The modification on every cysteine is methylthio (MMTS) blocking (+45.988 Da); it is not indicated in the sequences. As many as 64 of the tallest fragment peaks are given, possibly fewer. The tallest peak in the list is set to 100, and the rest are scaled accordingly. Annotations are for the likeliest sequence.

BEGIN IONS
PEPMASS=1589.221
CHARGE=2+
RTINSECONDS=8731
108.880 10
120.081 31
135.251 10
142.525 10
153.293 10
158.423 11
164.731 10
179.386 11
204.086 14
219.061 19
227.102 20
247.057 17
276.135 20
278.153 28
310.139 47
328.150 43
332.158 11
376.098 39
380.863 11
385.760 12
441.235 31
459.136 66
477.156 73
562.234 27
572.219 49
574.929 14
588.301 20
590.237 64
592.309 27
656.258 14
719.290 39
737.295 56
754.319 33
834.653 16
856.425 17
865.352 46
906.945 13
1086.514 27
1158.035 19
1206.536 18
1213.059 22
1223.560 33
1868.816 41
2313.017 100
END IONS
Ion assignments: 477.156 = b4 | 459.136 = b4-H2O | 590.237 = b5 | 737.295 = b6 | 572.219 = b5-H2O | 310.139 = internal PET-H2O | 865.352 = b7 | 328.150 = internal PET | 1868.816 = y17 | 719.290 = b6-H2O | 376.098 = b3 | 1223.560 = y10 | 120.081 = imm(F) | 441.235 = internal PETL | 278.153 = y2 | 592.309 = y5 | 562.234 = a5 | 1086.514 = y9 | 276.135 = internal FQ | 227.102 = internal PE | 588.301 = internal PETLF | 219.061 = a2 | 1206.536 = y10-NH3 | 856.425 = y7 | 247.057 = b2 | 332.158 = internal PSF
Peptide: CPETLFQPSFIGMESAGIHETTYNSIMK
Conf.: 0.90
Competing matches: none in contention
Mods: only the fixed ones | Elemental formula: C139H213N33O44S4 | Monoisotopic mass: 3176.4327 Da | Matched intensity: 73%

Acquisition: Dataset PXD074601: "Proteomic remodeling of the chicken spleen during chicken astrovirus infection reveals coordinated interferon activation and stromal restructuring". The sample was prepared from Gallus gallus. Protein digestion was performed with trypsin. Acquisition instrument: Q Exactive.